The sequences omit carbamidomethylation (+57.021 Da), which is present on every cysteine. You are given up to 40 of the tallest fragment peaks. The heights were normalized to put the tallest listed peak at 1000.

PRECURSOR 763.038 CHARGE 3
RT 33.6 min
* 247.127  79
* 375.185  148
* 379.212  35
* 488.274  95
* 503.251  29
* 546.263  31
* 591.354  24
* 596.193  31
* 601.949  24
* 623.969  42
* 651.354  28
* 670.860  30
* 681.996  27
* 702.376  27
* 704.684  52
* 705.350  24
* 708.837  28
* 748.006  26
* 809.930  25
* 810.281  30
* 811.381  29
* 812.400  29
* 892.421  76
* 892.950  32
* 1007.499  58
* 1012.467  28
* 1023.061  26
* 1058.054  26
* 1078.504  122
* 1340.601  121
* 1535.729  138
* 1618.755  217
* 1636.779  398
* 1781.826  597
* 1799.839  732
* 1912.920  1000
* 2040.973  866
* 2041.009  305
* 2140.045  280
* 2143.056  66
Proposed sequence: HQITDTTNGHYAPVTYIQVE
Confidence: 55%
Assignments: b17 at 1912.92, b18 at 2040.97, b16 at 1799.84, b16-H2O at 1781.83, b15 at 1636.78, b19 at 2140.05, b15-H2O at 1618.76, y3 at 375.19, b14 at 1535.73, y4 at 488.27, y2 at 247.13, b3 at 379.21, b18-NH3(2+) at 1012.47

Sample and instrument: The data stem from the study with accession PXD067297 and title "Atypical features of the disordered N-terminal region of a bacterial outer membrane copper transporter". The sample originates from Caulobacter vibrioides NA1000. Conditions of this sample: strain: NA1000; medium: PYE. The proteins underwent trypsin digestion. Recorded on timsTOF Pro.